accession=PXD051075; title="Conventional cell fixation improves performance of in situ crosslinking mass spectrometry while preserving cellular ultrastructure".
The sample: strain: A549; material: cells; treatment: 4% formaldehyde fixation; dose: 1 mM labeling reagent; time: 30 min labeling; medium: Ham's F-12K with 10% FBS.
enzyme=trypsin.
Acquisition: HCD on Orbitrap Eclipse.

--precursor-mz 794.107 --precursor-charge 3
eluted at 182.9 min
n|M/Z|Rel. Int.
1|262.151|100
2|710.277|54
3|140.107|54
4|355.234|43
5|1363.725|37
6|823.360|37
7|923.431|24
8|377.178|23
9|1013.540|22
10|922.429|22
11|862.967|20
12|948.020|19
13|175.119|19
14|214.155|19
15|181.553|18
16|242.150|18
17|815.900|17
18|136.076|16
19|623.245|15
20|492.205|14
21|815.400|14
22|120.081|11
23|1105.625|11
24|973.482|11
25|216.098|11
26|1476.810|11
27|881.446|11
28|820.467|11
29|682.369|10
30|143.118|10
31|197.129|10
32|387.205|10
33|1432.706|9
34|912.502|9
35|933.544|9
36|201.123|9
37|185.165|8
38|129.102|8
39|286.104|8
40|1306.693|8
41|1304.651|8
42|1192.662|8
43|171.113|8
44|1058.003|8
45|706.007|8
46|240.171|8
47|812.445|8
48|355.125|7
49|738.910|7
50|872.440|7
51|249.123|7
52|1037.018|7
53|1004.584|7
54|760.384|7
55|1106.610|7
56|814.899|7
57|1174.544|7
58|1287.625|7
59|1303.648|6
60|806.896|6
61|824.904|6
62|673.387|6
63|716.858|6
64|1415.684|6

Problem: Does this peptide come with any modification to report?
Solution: Yes. What should be reported: propionylation on K3.

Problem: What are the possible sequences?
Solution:
#1 GLK(prop)MAVTFIGNSTAIQELFKR [0.90]

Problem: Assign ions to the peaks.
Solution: 355.234 b3; 1363.725 y12; 1013.540 y18^2+; 862.967 y15^2+; 948.020 y17^2+; 175.119 y1; 120.081 F immonium; 1105.625 y9; 1476.810 y13; 820.467 y6; 682.369 y12^2+; 143.118 a2; 387.205 int(K(prop)MA); 912.502 y16^2+; 933.544 y7; 1306.693 y11; 1192.662 y10; 171.113 b2; 812.445 y14^2+; 738.910 y13^2+; 1004.584 y8

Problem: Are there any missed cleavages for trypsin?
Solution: No cut occurred after K20, so the count is 1.